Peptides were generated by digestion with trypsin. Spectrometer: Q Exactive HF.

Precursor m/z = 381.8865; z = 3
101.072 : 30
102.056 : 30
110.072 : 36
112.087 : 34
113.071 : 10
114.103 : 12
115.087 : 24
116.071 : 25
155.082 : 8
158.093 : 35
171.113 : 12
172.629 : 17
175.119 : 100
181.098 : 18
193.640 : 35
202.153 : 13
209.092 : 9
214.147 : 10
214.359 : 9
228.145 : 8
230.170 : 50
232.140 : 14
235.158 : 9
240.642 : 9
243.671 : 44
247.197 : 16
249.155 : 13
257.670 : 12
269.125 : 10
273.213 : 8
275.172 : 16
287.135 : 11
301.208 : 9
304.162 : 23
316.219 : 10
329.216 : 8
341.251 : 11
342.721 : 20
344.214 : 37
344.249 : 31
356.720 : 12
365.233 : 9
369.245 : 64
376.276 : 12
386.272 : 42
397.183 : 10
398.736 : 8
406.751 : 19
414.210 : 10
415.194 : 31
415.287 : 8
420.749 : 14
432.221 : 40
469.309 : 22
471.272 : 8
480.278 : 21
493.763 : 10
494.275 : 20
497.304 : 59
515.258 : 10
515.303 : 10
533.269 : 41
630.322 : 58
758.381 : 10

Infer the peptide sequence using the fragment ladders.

Converting the precursor at m/z 381.8865 (3+) to neutral mass gives 1142.638 Da.

Reading from the C-terminal end, the y series starts at water plus a proton (19.018):
y1 175.119: +156.101 = R
y2 304.162: +129.043 = E
y3 432.221: +128.059 = Q
y4 533.269: +101.048 = T
y5 630.322: +97.053 = P
y6 758.381: +128.059 = Q
From the final y ion to the full peptide (MH+): 385.26 = R with the terminal +229.16

Peptide match [TMT6plex]-RQPTQER; calc. mass 1142.636 Da.

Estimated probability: 0.99
Fragment matches: 175.119 is y1, 304.162 is y2, 432.221 is y3, 533.269 is y4, 630.322 is y5, 758.381 is y6, 386.272 is b1, 193.640 is b1^2, 257.670 is b2^2, 356.720 is b4^2, 420.749 is b5^2, 158.093 is y1-NH3, 287.135 is y2-NH3, 414.210 is y3-H2O, 415.194 is y3-NH3, 515.258 is y4-H2O, 497.304 is b2-NH3, 249.155 is b2-NH3^2, 101.072 is immonium Q, 102.056 is immonium E, 112.087 is immonium R-NH3, 230.170 is tag ion